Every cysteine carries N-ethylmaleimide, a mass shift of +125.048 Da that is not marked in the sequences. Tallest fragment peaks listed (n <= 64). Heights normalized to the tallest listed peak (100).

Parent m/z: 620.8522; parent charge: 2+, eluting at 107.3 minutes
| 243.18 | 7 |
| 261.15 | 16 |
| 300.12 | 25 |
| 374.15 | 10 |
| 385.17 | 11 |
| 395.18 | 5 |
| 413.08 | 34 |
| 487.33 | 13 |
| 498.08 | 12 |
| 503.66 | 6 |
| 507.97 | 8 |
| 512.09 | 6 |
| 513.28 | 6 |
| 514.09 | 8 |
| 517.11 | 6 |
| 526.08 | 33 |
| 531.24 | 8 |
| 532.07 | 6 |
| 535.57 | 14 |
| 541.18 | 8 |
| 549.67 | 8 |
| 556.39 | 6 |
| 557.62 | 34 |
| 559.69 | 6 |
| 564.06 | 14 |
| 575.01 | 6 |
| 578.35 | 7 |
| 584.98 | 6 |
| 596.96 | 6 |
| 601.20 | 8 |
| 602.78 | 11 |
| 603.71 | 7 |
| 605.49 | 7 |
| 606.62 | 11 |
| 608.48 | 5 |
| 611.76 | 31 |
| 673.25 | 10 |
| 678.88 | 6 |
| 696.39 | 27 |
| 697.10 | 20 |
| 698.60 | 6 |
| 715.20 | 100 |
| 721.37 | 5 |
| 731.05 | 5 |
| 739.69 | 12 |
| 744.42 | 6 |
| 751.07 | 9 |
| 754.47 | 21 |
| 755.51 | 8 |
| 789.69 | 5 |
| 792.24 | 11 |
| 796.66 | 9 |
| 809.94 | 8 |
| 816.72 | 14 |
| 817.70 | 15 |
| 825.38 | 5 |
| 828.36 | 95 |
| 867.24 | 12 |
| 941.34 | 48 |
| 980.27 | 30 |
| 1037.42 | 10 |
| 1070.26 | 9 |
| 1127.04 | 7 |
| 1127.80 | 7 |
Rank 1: LGELICLLGGK
Reliability: 0.99
Formula: C56H97N13O16S | Calculated monoisotopic mass: 1239.6897 Da | Precursor error: +0.1 ppm | Explained intensity: 58% | Backbone bonds with an ion: 9 of 10 | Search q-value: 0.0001 | Observed mass: 1239.690 Da
Peak identities:
261.15,y3+
300.12,b3+
374.15,y4+
385.17,a4+
395.18,b4-H2O+
413.08,b4+
487.33,y5+
526.08,b5+
535.57,y9++
564.06,y10++
611.76,precursor-H2O++
715.20,y6+
754.47,b6+
755.51,b6+ isotope
828.36,y7+
867.24,b7+
941.34,y8+
980.27,b8+
1037.42,b9+
1070.26,y9+

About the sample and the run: Digestion protease: trypsin. Acquisition details: instrument Orbitrap Fusion Lumos, fragmentation CID. Fragment m/z values are accurate only to about 0.5.